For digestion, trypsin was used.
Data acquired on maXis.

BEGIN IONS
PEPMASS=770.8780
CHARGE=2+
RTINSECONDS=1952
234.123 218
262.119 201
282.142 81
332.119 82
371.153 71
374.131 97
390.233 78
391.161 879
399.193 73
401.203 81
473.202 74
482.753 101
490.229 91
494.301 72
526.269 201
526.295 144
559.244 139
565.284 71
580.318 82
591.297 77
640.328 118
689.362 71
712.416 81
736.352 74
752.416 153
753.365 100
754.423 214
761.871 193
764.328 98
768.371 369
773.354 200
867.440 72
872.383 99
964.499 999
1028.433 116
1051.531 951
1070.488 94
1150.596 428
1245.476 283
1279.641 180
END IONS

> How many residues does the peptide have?
Number of residues: 13.

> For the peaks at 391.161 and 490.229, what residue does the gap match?
Observed 99.068, residue mass 99.068, matched to valine (V).

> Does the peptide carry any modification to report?
The answer is no.

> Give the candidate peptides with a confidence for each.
{"NFEVSPDINHVNR": "firm"}

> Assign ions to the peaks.
234.12  a2
262.12  b2
374.13  b3-NH3
391.16  b3
473.20  b4-NH3
482.75  y8^2+
490.23  b4
526.27  y9^2+
640.33  y11^2+
752.42  y6
761.87  prec-H2O^2+
867.44  y7
964.50  y8
1051.53  y9
1150.60  y10
1279.64  y11

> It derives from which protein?
Golgin candidate 5 (GC5, Q0WVL7), residues 255 to 267; number of other genes with the same peptide: 1.